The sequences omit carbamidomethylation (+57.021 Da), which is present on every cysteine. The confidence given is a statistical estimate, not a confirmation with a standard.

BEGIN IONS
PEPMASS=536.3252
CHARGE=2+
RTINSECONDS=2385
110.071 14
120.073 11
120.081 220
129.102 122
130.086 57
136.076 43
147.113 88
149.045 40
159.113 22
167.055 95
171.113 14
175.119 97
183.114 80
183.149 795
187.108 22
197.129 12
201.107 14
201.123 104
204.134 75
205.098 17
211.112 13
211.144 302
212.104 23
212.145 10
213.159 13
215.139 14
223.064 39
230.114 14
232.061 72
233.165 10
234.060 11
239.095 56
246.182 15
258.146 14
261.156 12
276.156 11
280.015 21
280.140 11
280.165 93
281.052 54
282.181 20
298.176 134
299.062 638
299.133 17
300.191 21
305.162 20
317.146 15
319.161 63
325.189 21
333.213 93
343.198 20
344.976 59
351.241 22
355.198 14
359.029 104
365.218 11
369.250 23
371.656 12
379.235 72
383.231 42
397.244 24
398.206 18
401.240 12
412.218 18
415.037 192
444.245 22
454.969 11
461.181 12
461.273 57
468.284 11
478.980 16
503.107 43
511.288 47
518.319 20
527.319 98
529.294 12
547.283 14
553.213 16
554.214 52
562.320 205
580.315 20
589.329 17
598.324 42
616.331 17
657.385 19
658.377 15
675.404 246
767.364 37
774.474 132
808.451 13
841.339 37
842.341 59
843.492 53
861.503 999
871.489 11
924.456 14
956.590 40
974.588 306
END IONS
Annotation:
147.113,y1
246.182,y2
333.213,y3
461.273,y4
562.320,y5
675.404,y6
774.474,y7
861.503,y8
974.588,y9
211.144,b2
298.176,b3
397.244,b4
129.102,y1-H2O
130.086,y1-NH3
444.245,y4-NH3
658.377,y6-NH3
843.492,y8-H2O
280.165,b3-H2O
379.235,b4-H2O
808.451,b8-H2O
183.149,a2
369.250,a4
527.319,prec-H2O++
159.113,int SV-CO
183.114,int LS-H2O
187.108,int SV
197.129,int LT-H2O
201.123,int LS
212.104,int TQ-H2O
213.159,int VL
215.139,int LT
230.114,int TQ
282.181,int LSV-H2O
299.133,int TQS-H2O
300.191,int LSV
317.146,int TQS
325.189,int LTQ-H2O
343.198,int LTQ
401.240,int SVLT
Proposed sequence: PLSVLTQSVK (prob. 0.99)
Mods: none; Chemical formula: C48H86N12O15; Protein match: Small nuclear ribonucleoprotein Sm D2 (SNRPD2, P62316); Residues: 28-37; Protein's organism: Homo sapiens; Measured neutral mass: 1070.636 Da; Order not shown by the fragments: none

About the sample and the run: The biological source of the sample is Homo sapiens. Fragmentation | HCD.